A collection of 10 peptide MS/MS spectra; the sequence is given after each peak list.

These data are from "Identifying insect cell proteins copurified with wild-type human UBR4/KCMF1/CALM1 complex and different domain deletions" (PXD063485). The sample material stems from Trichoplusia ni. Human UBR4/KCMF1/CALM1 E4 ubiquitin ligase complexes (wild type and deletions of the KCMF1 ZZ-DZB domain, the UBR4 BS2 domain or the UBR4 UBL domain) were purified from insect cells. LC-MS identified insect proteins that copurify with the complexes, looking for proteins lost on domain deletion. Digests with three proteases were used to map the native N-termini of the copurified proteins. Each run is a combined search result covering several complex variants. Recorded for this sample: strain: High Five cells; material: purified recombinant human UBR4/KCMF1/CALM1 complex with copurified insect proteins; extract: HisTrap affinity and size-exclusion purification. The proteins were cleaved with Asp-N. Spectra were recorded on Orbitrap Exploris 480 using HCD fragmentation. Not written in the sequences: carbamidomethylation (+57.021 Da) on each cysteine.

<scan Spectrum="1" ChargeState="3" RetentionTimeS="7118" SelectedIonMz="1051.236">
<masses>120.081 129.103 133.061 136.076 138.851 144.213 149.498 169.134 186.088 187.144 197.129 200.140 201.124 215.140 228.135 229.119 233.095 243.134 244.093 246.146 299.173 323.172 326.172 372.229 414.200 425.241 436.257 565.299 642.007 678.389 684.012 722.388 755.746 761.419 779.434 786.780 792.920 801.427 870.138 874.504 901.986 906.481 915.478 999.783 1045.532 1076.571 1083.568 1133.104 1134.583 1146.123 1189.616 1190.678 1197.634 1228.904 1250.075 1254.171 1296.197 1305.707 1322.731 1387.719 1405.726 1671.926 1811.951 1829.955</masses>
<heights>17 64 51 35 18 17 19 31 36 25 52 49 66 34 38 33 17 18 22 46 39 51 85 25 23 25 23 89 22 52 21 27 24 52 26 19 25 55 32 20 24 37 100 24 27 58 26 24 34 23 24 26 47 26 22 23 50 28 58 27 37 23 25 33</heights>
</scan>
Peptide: DLPVPRFKIDNNYVGTPPQLEITIANLN
Conf.: 90%
Peak labels:
- y(1), 133.061
- y(2), 246.146
- y(12), 1322.731
- b(2), 229.119
- b(3), 326.172
- b(4), 425.241
- b(6), 678.389
- b(16), 1829.955
- b(16)^2+, 915.478
- b(19)^2+, 1076.571
- b(20)^2+, 1133.104
- b(21)^2+, 1197.634
- b(22)^2+, 1254.171
- y(2)-H2O, 228.135
- y(4)-NH3, 414.200
- y(12)-NH3, 1305.707
- b(16)-H2O, 1811.951
- b(16)-H2O^2+, 906.481
- b(23)-NH3^2+, 1296.197
- a(2), 201.124
- PV-CO internal, 169.134
- AN internal, 186.088
- IT-CO internal, 187.144
- PV internal, 197.129
- IT internal, 215.140
- LE internal, 243.134
- IAN internal, 299.173
- PPQ internal, 323.172
- PPQL internal, 436.257
- PPQLE internal, 565.299
- F immonium, 120.081
- Y immonium, 136.076

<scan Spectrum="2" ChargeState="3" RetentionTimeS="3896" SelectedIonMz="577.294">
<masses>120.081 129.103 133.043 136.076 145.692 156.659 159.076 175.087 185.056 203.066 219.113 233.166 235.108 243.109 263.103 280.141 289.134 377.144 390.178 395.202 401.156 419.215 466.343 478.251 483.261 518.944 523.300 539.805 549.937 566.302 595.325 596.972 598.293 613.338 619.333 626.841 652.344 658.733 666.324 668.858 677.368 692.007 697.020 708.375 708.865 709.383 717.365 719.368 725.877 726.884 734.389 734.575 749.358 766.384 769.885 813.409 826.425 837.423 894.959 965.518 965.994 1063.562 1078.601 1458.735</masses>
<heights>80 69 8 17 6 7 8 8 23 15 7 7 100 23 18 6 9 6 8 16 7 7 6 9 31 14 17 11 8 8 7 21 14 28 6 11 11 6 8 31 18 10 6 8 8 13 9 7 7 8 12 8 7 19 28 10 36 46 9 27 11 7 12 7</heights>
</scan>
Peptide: DFNQFIKANEKYGR
Conf.: 99%
Peak labels:
- y(3), 395.202
- y(4), 523.300
- y(5), 652.344
- y(6), 766.384
- y(7), 837.423
- y(7)^2+, 419.215
- y(8), 965.518
- y(8)^2+, 483.261
- y(9), 1078.601
- y(9)^2+, 539.805
- y(10)^2+, 613.338
- y(11)^2+, 677.368
- y(12)^2+, 734.389
- b(2), 263.103
- b(3), 377.144
- y(6)-NH3, 749.358
- y(11)-NH3^2+, 668.858
- y(12)-NH3^2+, 725.877
- a(2), 235.108
- NQ internal, 243.109
- FNQ internal, 390.178
- F immonium, 120.081
- Y immonium, 136.076

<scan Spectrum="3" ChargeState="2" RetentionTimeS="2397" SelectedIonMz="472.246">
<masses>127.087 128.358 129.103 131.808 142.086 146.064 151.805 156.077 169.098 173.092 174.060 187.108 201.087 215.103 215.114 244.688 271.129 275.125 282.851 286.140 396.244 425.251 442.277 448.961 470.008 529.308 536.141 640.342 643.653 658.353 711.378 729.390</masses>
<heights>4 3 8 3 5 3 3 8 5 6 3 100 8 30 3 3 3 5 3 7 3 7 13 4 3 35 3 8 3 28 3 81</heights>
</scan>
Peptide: DVAESPLRG
Conf.: 99%
Peak labels:
- y(4), 442.277
- y(5), 529.308
- y(6), 658.353
- y(7), 729.390
- b(2), 215.103
- b(3), 286.140
- y(2)-NH3, 215.114
- y(4)-NH3, 425.251
- y(6)-H2O, 640.342
- y(7)-H2O, 711.378
- a(2), 187.108
- AE-CO internal, 173.092
- AE internal, 201.087

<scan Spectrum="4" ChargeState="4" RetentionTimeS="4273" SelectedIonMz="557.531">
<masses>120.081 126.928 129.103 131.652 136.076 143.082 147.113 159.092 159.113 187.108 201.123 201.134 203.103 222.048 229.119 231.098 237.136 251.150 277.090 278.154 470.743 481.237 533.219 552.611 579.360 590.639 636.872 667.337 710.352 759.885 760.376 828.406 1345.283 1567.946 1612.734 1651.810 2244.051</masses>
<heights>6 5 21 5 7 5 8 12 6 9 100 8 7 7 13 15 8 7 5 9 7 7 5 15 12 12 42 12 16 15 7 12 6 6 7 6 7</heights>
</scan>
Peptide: DITELHVPRAGMEVHTYMK
Conf.: 90%
Peak labels:
- y(1), 147.113
- y(2), 278.154
- y(12)^2+, 710.352
- y(13)^2+, 759.885
- y(14)^2+, 828.406
- y(14)^3+, 552.611
- b(2), 229.119
- y(1)-H2O, 129.103
- y(6)-H2O, 760.376
- a(2), 201.123
- TE-CO internal, 203.103
- TE internal, 231.098
- HV internal, 237.136
- LH internal, 251.150
- HTYM internal, 533.219
- Y immonium, 136.076

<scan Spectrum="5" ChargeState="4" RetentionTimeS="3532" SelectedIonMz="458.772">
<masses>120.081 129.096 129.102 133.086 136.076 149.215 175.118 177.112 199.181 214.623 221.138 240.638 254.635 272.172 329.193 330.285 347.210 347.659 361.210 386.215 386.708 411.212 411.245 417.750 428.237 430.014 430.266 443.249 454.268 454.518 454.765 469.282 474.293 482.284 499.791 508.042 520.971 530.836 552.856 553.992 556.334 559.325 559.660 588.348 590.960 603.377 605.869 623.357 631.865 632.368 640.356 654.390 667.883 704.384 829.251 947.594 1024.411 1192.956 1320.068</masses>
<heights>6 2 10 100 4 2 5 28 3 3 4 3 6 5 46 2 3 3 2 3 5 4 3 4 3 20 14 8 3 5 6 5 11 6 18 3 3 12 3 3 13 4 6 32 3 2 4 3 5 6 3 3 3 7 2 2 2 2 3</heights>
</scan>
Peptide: DRRPPVILLDSAARPR
Conf.: 99%
Peak labels:
- y(1), 175.118
- y(2), 272.172
- y(6)^2+, 329.193
- y(7)^2+, 386.708
- y(8)^2+, 443.249
- y(9)^2+, 499.791
- y(10)^2+, 556.334
- y(11)^2+, 605.869
- y(12)^2+, 654.390
- y(15)^4+, 430.014
- b(3), 428.237
- b(3)^2+, 214.623
- b(6)^2+, 361.210
- b(7)^2+, 417.750
- b(8)^2+, 474.293
- b(9)^2+, 530.836
- b(10)^2+, 588.348
- b(11)^2+, 631.865
- b(14)^3+, 520.971
- y(3)-NH3, 411.245
- y(4)-NH3, 482.284
- y(6)-NH3, 640.356
- b(3)-NH3, 411.212
- b(4)-NH3^2+, 254.635
- b(6)-NH3, 704.384
- b(11)-NH3^2+, 623.357
- p-H2O^4+, 454.268
- p-NH3^4+, 454.518
- SAAR internal, 386.215
- y(15)^4+ isotope, 430.266
- p-NH3^4+ isotope, 454.765
- b(11)^2+ isotope, 632.368

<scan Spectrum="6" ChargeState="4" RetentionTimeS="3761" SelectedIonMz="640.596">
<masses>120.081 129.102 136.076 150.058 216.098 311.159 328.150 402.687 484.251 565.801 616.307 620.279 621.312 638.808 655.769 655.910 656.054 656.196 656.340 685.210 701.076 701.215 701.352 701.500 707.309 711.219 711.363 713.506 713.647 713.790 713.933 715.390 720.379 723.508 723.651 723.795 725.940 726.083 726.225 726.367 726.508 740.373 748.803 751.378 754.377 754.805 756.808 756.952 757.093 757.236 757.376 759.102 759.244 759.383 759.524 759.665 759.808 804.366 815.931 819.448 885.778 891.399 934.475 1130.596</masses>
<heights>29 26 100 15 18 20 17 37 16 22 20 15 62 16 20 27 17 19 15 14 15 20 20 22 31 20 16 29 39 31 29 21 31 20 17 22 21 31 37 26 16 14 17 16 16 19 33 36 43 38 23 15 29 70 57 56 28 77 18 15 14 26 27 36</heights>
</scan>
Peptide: DRSEKLTVDSGKLPVDVVHRPPD
Conf.: 90%
Peak labels:
- y(3), 328.150
- y(4), 484.251
- y(5), 621.312
- y(5)^2+, 311.159
- y(6), 720.379
- y(7), 819.448
- y(8), 934.475
- y(10), 1130.596
- y(10)^2+, 565.801
- y(15)^2+, 815.931
- b(5), 616.307
- b(13)^2+, 715.390

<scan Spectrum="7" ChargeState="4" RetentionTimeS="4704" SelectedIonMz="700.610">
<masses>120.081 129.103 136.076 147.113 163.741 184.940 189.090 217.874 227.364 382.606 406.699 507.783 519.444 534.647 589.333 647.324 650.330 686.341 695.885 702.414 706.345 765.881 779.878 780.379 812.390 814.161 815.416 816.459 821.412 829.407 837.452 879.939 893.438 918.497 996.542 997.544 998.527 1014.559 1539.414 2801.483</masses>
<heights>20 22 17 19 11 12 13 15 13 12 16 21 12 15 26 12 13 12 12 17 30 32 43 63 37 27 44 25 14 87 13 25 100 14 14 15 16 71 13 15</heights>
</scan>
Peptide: DRPSENIMTPRNFVQPTNINNTLK
Conf.: 90%
Peak labels:
- y(1), 147.113
- y(5), 589.333
- y(6), 702.414
- y(7), 816.459
- y(9), 1014.559
- y(9)^2+, 507.783
- b(7), 812.390
- b(7)^2+, 406.699
- b(12)^2+, 706.345
- b(13)^2+, 779.878
- b(14)^2+, 829.407
- b(15)^2+, 893.438
- y(1)-H2O, 129.103
- y(9)-H2O, 996.542
- F immonium, 120.081
- b(13)^2+ isotope, 780.379
- y(9)-H2O isotope, 997.544

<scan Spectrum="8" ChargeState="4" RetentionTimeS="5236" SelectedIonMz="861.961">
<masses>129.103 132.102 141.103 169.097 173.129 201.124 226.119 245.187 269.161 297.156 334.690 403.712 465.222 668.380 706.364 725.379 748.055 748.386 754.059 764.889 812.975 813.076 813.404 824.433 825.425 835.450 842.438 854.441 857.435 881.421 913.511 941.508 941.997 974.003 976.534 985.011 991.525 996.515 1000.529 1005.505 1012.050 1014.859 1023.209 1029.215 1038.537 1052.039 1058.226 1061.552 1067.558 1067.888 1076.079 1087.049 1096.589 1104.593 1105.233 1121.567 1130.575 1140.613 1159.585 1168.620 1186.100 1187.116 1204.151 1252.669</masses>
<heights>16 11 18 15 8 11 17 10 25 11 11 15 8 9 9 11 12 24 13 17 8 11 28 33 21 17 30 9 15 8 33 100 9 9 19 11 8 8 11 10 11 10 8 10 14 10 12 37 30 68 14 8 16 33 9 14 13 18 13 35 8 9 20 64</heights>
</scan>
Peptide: DTRPVVSSVPAGAGGAAGAAEARARPPEGTLTAASLI
Conf.: 90%
Peak labels:
- y(1), 132.102
- y(2), 245.187
- y(20)^2+, 976.534
- y(21)^2+, 1012.050
- y(23)^2+, 1076.079
- y(24)^2+, 1104.593
- y(26)^2+, 1168.620
- y(27)^2+, 1204.151
- y(28)^2+, 1252.669
- y(28)^3+, 835.450
- b(6), 668.380
- b(6)^2+, 334.690
- b(8), 842.438
- b(9), 941.508
- b(26)^2+, 1187.116
- b(33)^3+, 1014.859
- b(34)^3+, 1038.537
- b(35)^3+, 1067.558
- b(8)-H2O, 824.433
- b(24)-NH3^2+, 1052.039
- a(9), 913.511
- PA-CO internal, 141.103
- PA internal, 169.097
- SL-CO internal, 173.129
- SL internal, 201.124
- PAG internal, 226.119
- PAGA internal, 297.156
- b(35)^3+ isotope, 1067.888

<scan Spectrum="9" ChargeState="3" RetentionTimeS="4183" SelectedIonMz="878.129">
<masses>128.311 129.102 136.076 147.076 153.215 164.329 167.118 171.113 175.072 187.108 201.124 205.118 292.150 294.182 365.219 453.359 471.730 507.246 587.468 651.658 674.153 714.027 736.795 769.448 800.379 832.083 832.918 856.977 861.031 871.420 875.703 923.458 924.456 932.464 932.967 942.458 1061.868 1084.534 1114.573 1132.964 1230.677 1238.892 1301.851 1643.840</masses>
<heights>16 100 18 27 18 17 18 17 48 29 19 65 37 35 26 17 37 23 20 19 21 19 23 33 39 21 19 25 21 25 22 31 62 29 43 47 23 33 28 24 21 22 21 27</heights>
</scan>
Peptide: DVQEKEAAAAAANKPNGPTPPVAISSV
Conf.: 90%
Peak labels:
- y(2), 205.118
- y(3), 292.150
- y(8), 769.448
- b(7), 800.379
- b(8), 871.420
- b(9), 942.458
- b(9)^2+, 471.730
- b(10)^2+, 507.246
- b(11), 1084.534
- b(19)^2+, 932.464
- b(23)^2+, 1114.573
- b(19)-H2O^2+, 923.458
- a(2), 187.108
- SS-CO internal, 147.076
- VA internal, 171.113
- SS internal, 175.072
- IS internal, 201.124
- PPV internal, 294.182
- PPVA internal, 365.219
- b(19)^2+ isotope, 932.967

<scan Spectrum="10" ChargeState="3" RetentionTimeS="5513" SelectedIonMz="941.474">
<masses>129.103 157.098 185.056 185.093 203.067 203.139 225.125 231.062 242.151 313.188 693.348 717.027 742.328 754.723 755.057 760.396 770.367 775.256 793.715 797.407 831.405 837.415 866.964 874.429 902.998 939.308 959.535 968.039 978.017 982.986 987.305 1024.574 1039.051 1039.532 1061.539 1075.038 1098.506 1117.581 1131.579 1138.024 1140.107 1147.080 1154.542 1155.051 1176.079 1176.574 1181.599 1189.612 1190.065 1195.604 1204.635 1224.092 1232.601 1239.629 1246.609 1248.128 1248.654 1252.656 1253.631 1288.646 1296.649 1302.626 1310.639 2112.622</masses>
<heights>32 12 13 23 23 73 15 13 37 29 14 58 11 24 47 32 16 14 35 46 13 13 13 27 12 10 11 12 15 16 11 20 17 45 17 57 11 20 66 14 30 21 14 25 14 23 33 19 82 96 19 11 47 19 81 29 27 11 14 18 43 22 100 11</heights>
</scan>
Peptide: DDPSECAILHRSEPTRMQALALQLA
Conf.: 90%
Peak labels:
- y(2), 203.139
- y(17)^2+, 968.039
- y(18)^2+, 1024.574
- y(20)^2+, 1140.107
- y(21)^2+, 1204.635
- y(22)^2+, 1248.128
- b(2), 231.062
- b(7), 775.256
- b(20)^2+, 1154.542
- b(21)^2+, 1190.065
- b(22)^2+, 1246.609
- b(23)^2+, 1310.639
- y(3)-H2O, 313.188
- y(17)-NH3^2+, 959.535
- y(20)-NH3^2+, 1131.579
- y(22)-NH3^2+, 1239.629
- a(2), 203.067
- PS-CO internal, 157.098
- PS internal, 185.093
- LQ internal, 242.151
- b(20)^2+ isotope, 1155.051